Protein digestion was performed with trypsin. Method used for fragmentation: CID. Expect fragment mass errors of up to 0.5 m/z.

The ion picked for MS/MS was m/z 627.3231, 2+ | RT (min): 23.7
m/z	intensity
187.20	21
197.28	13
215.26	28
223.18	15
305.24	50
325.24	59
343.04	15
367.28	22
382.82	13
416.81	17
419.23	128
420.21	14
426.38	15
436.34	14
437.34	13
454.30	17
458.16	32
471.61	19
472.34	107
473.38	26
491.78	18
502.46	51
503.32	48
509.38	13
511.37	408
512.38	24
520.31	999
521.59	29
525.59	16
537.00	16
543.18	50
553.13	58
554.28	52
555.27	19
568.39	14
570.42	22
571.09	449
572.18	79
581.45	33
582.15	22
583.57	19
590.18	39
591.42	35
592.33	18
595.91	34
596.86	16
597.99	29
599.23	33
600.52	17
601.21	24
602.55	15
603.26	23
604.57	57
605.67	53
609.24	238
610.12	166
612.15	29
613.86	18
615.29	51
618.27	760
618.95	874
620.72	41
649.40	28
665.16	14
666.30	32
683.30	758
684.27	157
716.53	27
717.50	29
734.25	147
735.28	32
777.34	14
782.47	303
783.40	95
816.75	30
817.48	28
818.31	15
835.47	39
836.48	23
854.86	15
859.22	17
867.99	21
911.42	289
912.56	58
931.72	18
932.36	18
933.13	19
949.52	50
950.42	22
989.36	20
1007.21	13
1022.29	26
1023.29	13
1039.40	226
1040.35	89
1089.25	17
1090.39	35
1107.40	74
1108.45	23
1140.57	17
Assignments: 187.20 -> a2, 215.26 -> b2, 305.24 -> y3, 325.24 -> b3-H2O, 419.23 -> y4, 420.21 -> y4 M+1, 472.34 -> b4, 473.38 -> b4 M+1, 511.37 -> y9-H2O^2, 520.31 -> y5, 553.13 -> b5-H2O, 571.09 -> b5 or y10^2, 618.27 -> prec-H2O^2, 666.30 -> y6-NH3, 683.30 -> y6, 684.27 -> y6 M+1, 734.25 -> b6, 735.28 -> b6 M+1, 782.47 -> y7, 783.40 -> y7 M+1, 817.48 -> b7-H2O, 835.47 -> b7, 836.48 -> b7 M+1, 911.42 -> y8, 912.56 -> y8 M+1, 949.52 -> b8, 950.42 -> b8 M+1, 989.36 -> b9-NH3, 1039.40 -> y9, 1040.35 -> y9 M+1, 1090.39 -> b10-NH3, 1107.40 -> b10, 1108.45 -> b10 M+1
Call: ITQEVYTNGTK
Probability: 99%
Mods: none
Molecular formula: C54H88N14O20
Calculated monoisotopic mass: 1252.6299 Da
Precursor error: +1.4 ppm
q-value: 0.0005
From protein: Uncharacterized protein (SAMN02745229_04003, A0A1M6G0C2)
Location: 378-388
Measured neutral mass: 1252.632 Da